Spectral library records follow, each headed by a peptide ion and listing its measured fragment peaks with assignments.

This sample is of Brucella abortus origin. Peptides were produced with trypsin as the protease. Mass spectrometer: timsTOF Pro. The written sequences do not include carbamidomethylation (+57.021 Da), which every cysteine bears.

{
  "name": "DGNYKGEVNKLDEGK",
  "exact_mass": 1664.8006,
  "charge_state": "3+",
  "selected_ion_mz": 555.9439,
  "msms": [
  {"m_z": 1665.811, "rel": 100, "assignment": "prec"},
  {"m_z": 1647.793, "rel": 19},
  {"m_z": 1550.778, "rel": 17, "assignment": "y14"},
  {"m_z": 561.287, "rel": 16, "assignment": "y5"},
  {"m_z": 764.321, "rel": 12, "assignment": "b7"},
  {"m_z": 803.426, "rel": 10, "assignment": "y7"},
  {"m_z": 1088.560, "rel": 7, "assignment": "y10"},
  {"m_z": 1218.613, "rel": 7, "assignment": "b11"},
  {"m_z": 608.827, "rel": 7, "assignment": "y11²⁺"},
  {"m_z": 1087.562, "rel": 7},
  {"m_z": 448.203, "rel": 7, "assignment": "y4"},
  {"m_z": 689.383, "rel": 6, "assignment": "y6"},
  {"m_z": 333.178, "rel": 5, "assignment": "y3"},
  {"m_z": 667.326, "rel": 4, "assignment": "b12²⁺"},
  {"m_z": 690.364, "rel": 4, "assignment": "y12²⁺"},
  {"m_z": 511.920, "rel": 4},
  {"m_z": 315.167, "rel": 4, "assignment": "y3-H2O"},
  {"m_z": 1200.603, "rel": 4, "assignment": "b11-H2O"},
  {"m_z": 863.388, "rel": 4, "assignment": "b8"},
  {"m_z": 600.312, "rel": 4, "assignment": "y11-NH3²⁺"},
  {"m_z": 1493.761, "rel": 4, "assignment": "y13"},
  {"m_z": 845.367, "rel": 3},
  {"m_z": 1537.728, "rel": 2},
  {"m_z": 739.366, "rel": 2},
  {"m_z": 1362.698, "rel": 2, "assignment": "y12-NH3"},
  {"m_z": 724.840, "rel": 2},
  {"m_z": 785.407, "rel": 2, "assignment": "y7-H2O"},
  {"m_z": 1290.630, "rel": 2},
  {"m_z": 835.392, "rel": 2, "assignment": "a8"},
  {"m_z": 505.923, "rel": 2},
  {"m_z": 883.466, "rel": 2},
  {"m_z": 759.356, "rel": 2},
  {"m_z": 592.301, "rel": 2},
  {"m_z": 287.099, "rel": 2, "assignment": "b3"},
  {"m_z": 551.270, "rel": 2},
  {"m_z": 349.184, "rel": 2, "assignment": "YKG internal"},
  {"m_z": 994.463, "rel": 2},
  {"m_z": 977.417, "rel": 2},
  {"m_z": 487.738, "rel": 2},
  {"m_z": 385.191, "rel": 2},
  {"m_z": 1190.609, "rel": 2, "assignment": "a11"},
  {"m_z": 227.122, "rel": 1},
  {"m_z": 297.155, "rel": 1},
  {"m_z": 483.915, "rel": 1},
  {"m_z": 637.281, "rel": 1},
  {"m_z": 691.343, "rel": 1},
  {"m_z": 727.362, "rel": 1},
  {"m_z": 345.196, "rel": 1, "assignment": "y6²⁺"},
  {"m_z": 751.851, "rel": 1, "assignment": "b14-NH3²⁺"},
  {"m_z": 1347.609, "rel": 1},
  {"m_z": 498.592, "rel": 1, "assignment": "y13³⁺"},
  {"m_z": 961.455, "rel": 1},
  {"m_z": 382.664, "rel": 1, "assignment": "b7²⁺"},
  {"m_z": 641.358, "rel": 1},
  {"m_z": 478.228, "rel": 1, "assignment": "YKGE internal"},
  {"m_z": 516.271, "rel": 1, "assignment": "y9²⁺"},
  {"m_z": 339.202, "rel": 1},
  {"m_z": 201.126, "rel": 1},
  {"m_z": 1218.679, "rel": 1},
  {"m_z": 437.201, "rel": 1},
  {"m_z": 748.356, "rel": 1},
  {"m_z": 960.407, "rel": 1, "assignment": "b9-NH3"},
  {"m_z": 561.229, "rel": 1, "assignment": "b5-NH3"},
  {"m_z": 386.240, "rel": 1}
]
}
How sure: firm

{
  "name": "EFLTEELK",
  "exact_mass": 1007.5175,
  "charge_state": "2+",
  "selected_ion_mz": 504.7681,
  "msms": [
  {"m_z": 445.797, "rel": 100},
  {"m_z": 371.797, "rel": 78},
  {"m_z": 619.330, "rel": 21, "assignment": "y5"},
  {"m_z": 732.410, "rel": 21, "assignment": "y6"},
  {"m_z": 445.773, "rel": 9},
  {"m_z": 249.124, "rel": 5, "assignment": "a2"},
  {"m_z": 879.469, "rel": 5, "assignment": "y7"},
  {"m_z": 629.316, "rel": 5},
  {"m_z": 436.195, "rel": 4},
  {"m_z": 478.303, "rel": 4},
  {"m_z": 713.312, "rel": 4},
  {"m_z": 463.766, "rel": 4},
  {"m_z": 400.158, "rel": 3},
  {"m_z": 714.420, "rel": 3},
  {"m_z": 371.230, "rel": 3, "assignment": "y3-H2O"},
  {"m_z": 473.219, "rel": 3},
  {"m_z": 584.270, "rel": 3},
  {"m_z": 629.261, "rel": 3},
  {"m_z": 666.312, "rel": 3},
  {"m_z": 426.185, "rel": 3},
  {"m_z": 259.091, "rel": 3},
  {"m_z": 568.289, "rel": 3},
  {"m_z": 282.180, "rel": 3},
  {"m_z": 327.807, "rel": 3},
  {"m_z": 357.709, "rel": 3, "assignment": "y6-H2O²⁺"},
  {"m_z": 488.235, "rel": 3},
  {"m_z": 620.355, "rel": 3},
  {"m_z": 715.410, "rel": 3},
  {"m_z": 326.804, "rel": 3},
  {"m_z": 482.222, "rel": 3},
  {"m_z": 593.172, "rel": 3},
  {"m_z": 792.392, "rel": 3},
  {"m_z": 501.229, "rel": 3},
  {"m_z": 565.307, "rel": 3},
  {"m_z": 633.375, "rel": 3},
  {"m_z": 433.731, "rel": 3},
  {"m_z": 473.240, "rel": 3, "assignment": "b4-H2O"},
  {"m_z": 684.440, "rel": 3},
  {"m_z": 538.035, "rel": 2},
  {"m_z": 389.242, "rel": 2, "assignment": "y3"},
  {"m_z": 627.399, "rel": 2},
  {"m_z": 671.394, "rel": 2},
  {"m_z": 342.147, "rel": 2},
  {"m_z": 492.239, "rel": 2},
  {"m_z": 445.223, "rel": 2},
  {"m_z": 716.334, "rel": 2},
  {"m_z": 718.378, "rel": 2},
  {"m_z": 261.204, "rel": 2},
  {"m_z": 441.805, "rel": 2},
  {"m_z": 822.462, "rel": 2},
  {"m_z": 258.865, "rel": 2},
  {"m_z": 834.454, "rel": 2},
  {"m_z": 372.175, "rel": 2},
  {"m_z": 373.793, "rel": 2},
  {"m_z": 402.804, "rel": 2},
  {"m_z": 266.810, "rel": 2},
  {"m_z": 401.797, "rel": 2},
  {"m_z": 685.372, "rel": 2},
  {"m_z": 735.430, "rel": 2},
  {"m_z": 577.321, "rel": 2},
  {"m_z": 374.209, "rel": 2},
  {"m_z": 689.299, "rel": 2},
  {"m_z": 383.834, "rel": 2},
  {"m_z": 591.292, "rel": 2}
]
}
How sure: firm

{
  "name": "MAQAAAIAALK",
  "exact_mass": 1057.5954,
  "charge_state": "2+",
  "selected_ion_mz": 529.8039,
  "msms": [
  {"m_z": 728.467, "rel": 100, "assignment": "y8"},
  {"m_z": 657.430, "rel": 55, "assignment": "y7"},
  {"m_z": 597.327, "rel": 40},
  {"m_z": 586.389, "rel": 37, "assignment": "y6"},
  {"m_z": 856.527, "rel": 34, "assignment": "y9"},
  {"m_z": 927.562, "rel": 34, "assignment": "y10"},
  {"m_z": 331.143, "rel": 32, "assignment": "b3"},
  {"m_z": 515.352, "rel": 23, "assignment": "y5"},
  {"m_z": 840.506, "rel": 20},
  {"m_z": 398.240, "rel": 19},
  {"m_z": 410.247, "rel": 19},
  {"m_z": 402.272, "rel": 17, "assignment": "y4"},
  {"m_z": 265.121, "rel": 16},
  {"m_z": 509.279, "rel": 16},
  {"m_z": 285.158, "rel": 13},
  {"m_z": 325.153, "rel": 13},
  {"m_z": 402.183, "rel": 13, "assignment": "b4"},
  {"m_z": 470.275, "rel": 13},
  {"m_z": 657.462, "rel": 12},
  {"m_z": 329.164, "rel": 12},
  {"m_z": 498.302, "rel": 12},
  {"m_z": 243.161, "rel": 12},
  {"m_z": 664.421, "rel": 11},
  {"m_z": 469.277, "rel": 10},
  {"m_z": 749.410, "rel": 10},
  {"m_z": 858.522, "rel": 10},
  {"m_z": 356.195, "rel": 10},
  {"m_z": 419.763, "rel": 10},
  {"m_z": 611.340, "rel": 10},
  {"m_z": 342.182, "rel": 10},
  {"m_z": 265.129, "rel": 9},
  {"m_z": 515.337, "rel": 9},
  {"m_z": 525.343, "rel": 9},
  {"m_z": 455.260, "rel": 9},
  {"m_z": 420.760, "rel": 9},
  {"m_z": 731.480, "rel": 9},
  {"m_z": 438.231, "rel": 9},
  {"m_z": 580.311, "rel": 8},
  {"m_z": 554.378, "rel": 8},
  {"m_z": 370.170, "rel": 8},
  {"m_z": 536.292, "rel": 8},
  {"m_z": 588.411, "rel": 8},
  {"m_z": 327.205, "rel": 8, "assignment": "AAAI internal"},
  {"m_z": 344.224, "rel": 8},
  {"m_z": 314.116, "rel": 7, "assignment": "b3-NH3"},
  {"m_z": 441.283, "rel": 7},
  {"m_z": 443.804, "rel": 7},
  {"m_z": 839.494, "rel": 7, "assignment": "y9-NH3"},
  {"m_z": 300.136, "rel": 7},
  {"m_z": 428.267, "rel": 7},
  {"m_z": 447.790, "rel": 7},
  {"m_z": 471.853, "rel": 7},
  {"m_z": 766.411, "rel": 7},
  {"m_z": 303.148, "rel": 7, "assignment": "a3"},
  {"m_z": 553.338, "rel": 7},
  {"m_z": 416.199, "rel": 6},
  {"m_z": 381.829, "rel": 6},
  {"m_z": 362.183, "rel": 6},
  {"m_z": 787.412, "rel": 6},
  {"m_z": 385.160, "rel": 5},
  {"m_z": 532.298, "rel": 5},
  {"m_z": 672.359, "rel": 5},
  {"m_z": 434.817, "rel": 5},
  {"m_z": 510.202, "rel": 5}
]
}
How sure: firm